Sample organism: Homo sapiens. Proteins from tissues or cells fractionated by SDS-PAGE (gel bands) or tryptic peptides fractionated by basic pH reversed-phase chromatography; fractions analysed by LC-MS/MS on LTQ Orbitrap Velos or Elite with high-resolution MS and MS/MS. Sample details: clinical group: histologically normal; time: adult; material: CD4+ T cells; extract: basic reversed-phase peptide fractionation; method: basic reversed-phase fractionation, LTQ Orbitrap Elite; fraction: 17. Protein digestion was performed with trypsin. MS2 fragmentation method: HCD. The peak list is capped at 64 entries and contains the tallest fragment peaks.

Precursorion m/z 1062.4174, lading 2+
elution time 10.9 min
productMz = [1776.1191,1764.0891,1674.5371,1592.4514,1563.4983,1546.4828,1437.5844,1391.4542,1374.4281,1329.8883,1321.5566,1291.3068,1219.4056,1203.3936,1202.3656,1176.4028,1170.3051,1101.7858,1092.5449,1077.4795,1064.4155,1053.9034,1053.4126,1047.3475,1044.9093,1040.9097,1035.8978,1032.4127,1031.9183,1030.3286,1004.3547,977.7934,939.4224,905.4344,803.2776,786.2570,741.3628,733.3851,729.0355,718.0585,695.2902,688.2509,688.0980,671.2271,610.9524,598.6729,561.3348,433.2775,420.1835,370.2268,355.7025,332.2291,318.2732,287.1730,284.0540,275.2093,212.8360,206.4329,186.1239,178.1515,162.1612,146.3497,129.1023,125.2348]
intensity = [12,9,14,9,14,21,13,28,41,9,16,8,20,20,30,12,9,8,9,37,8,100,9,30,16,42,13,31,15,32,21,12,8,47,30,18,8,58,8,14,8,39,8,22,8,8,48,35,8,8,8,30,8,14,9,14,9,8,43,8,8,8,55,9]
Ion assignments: {"275.2093": "y2 +KK", "332.2291": "y3 +G", "433.2775": "y4 +T", "561.3348": "y6 +GA", "733.3851": "y8 +GD", "905.4344": "y10 +GD", "1077.4795": "y12 +GD", "1321.5566": "y14 +ED", "688.2509": "b5", "803.2776": "b6 +D", "1047.3475": "b8 +ED", "1219.4056": "b10 +GD", "1391.4542": "b12 +GD", "1563.4983": "b14 +GD", "129.1023": "y1-H2O", "671.2271": "b5-NH3", "786.2570": "b6-NH3", "1030.3286": "b8-NH3", "1202.3656": "b10-NH3", "1374.4281": "b12-NH3", "1546.4828": "b14-NH3", "1674.5371": "b16-NH3", "1053.4126": "precursor-H2O^2", "1053.9034": "precursor-NH3^2", "186.1239": "int GK", "287.1730": "int TGK"}
Likeliest peptide: [Carbamyl]-ERDEDDEDGDGDGDGATGKK [0.90]
Mods: carbamylation on the N-terminus; Formula: C79H122N26O43; Theoretical neutral mass: 2122.8159 Da; Intensity explained: 66%; Protein: Methionine aminopeptidase 2 (METAP2, P50579); Observed mass: 2122.820 Da; Residues the ladder does not order: E1-D5, E7-D8, G9-D10, G11-D12, G13-D14, G15-A16